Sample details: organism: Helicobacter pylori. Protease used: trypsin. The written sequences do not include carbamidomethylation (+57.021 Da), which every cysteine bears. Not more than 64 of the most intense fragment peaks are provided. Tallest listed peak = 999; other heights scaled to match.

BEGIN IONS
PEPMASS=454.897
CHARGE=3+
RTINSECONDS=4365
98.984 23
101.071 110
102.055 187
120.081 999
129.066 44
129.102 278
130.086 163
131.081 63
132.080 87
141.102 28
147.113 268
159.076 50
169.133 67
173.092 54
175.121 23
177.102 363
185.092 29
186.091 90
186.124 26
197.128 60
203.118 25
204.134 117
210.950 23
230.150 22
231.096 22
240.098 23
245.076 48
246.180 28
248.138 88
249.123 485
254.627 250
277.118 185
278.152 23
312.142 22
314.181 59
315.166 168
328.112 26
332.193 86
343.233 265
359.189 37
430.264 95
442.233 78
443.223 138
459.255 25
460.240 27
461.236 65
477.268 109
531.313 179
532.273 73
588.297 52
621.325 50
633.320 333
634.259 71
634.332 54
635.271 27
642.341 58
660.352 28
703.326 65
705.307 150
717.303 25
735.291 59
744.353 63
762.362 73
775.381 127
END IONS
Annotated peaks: 147.113 y1 +K, 246.180 y2 +V, 343.233 y3 +P, 430.264 y4 +S, 531.313 y5 +T, 660.352 y6 +E, 775.381 y7 +D, 230.150 b2 +KT, 359.189 b3 +E, 460.240 b4 +T, 588.297 b5 +Q, 703.326 b6 +D, 129.102 y1-H2O, 130.086 y1-NH3, 642.341 y6-H2O, 443.223 y8-H2O 2+, 442.233 b4-H2O, 101.071 imm Q, 102.055 imm E
Candidate: KTETQDETSPVK [confident, 99%]
PTMs: none
Share of listed intensity explained: 31%
Bond coverage: 10 of 11